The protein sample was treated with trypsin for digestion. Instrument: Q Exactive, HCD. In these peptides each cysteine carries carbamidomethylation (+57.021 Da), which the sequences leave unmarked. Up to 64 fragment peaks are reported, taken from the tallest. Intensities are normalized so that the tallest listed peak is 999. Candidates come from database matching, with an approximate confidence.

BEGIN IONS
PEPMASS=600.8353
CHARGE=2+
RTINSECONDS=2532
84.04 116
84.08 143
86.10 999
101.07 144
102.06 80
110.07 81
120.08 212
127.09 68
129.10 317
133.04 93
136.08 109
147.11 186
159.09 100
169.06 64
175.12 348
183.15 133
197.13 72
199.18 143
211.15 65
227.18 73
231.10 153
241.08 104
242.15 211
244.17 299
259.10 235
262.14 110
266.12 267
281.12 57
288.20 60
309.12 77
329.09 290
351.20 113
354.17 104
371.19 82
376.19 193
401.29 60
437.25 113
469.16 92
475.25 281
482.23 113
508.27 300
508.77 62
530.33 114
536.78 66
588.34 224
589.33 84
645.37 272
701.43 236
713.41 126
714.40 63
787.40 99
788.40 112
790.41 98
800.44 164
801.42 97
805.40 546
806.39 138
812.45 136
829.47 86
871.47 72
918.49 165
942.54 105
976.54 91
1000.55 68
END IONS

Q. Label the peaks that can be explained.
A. {"86.10": "immonium L/I", "129.10": "y_1-H2O", "475.25": "y_4", "701.43": "y_6", "259.10": "b_2", "588.34": "y_5", "376.19": "y_3", "147.11": "y_1", "231.10": "a_2", "101.07": "immonium Q", "84.08": "immonium K-NH3", "812.45": "y_7-NH3", "84.04": "immonium E-H2O", "482.23": "b_4-H2O", "262.14": "y_2", "241.08": "b_2-H2O", "354.17": "b_3-H2O", "102.06": "a_1"}

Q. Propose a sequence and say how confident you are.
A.
- EELQLIVNDK [near certain, 99%]

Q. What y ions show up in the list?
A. y1, y2, y3, y4, y5 and y6.

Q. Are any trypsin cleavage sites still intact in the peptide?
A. The peptide contains none.

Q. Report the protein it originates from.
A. 26S proteasome regulatory subunit 8 (PSMC5, P62195), residues 29 to 38.